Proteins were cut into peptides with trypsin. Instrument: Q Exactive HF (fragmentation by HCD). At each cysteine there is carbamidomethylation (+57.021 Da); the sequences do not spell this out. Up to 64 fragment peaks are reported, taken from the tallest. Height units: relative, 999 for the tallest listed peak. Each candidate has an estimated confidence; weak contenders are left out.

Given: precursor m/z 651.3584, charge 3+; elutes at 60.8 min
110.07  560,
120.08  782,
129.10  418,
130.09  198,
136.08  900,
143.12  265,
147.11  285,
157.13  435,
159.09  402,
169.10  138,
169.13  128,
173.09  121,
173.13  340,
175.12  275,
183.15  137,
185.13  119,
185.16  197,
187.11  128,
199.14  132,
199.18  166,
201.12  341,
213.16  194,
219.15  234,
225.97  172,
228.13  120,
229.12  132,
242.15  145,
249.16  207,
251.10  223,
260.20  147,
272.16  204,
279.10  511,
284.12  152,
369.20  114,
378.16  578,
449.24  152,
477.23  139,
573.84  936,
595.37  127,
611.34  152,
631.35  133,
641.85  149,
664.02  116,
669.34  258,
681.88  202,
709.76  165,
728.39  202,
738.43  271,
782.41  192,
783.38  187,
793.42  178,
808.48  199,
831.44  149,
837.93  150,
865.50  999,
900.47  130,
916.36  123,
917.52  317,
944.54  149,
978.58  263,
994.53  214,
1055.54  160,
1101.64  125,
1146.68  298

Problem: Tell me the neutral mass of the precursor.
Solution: Taking the proton mass 1.00728 off the m/z and then multiplying by 3 gives 1951.053 Da.

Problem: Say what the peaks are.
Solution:
175.12	y1
369.20	y3
595.37	y5
808.48	y8
865.50	y9
978.58	y10
1146.68	y12
573.84	y12^2
631.35	y13^2
681.88	y14^2
738.43	y15^2
279.10	b2
378.16	b3
477.23	b4
251.10	a2
449.24	a4
157.13	int AI-28
169.10	int PA
185.13	int AI
185.16	int VL-28
199.14	int VV
213.16	int VL
228.13	int IGG
242.15	int AIG
284.12	int DPA
110.07	imm H
136.08	imm Y

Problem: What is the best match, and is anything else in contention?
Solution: YDVVLTDPAIGGGVLLGHR, confident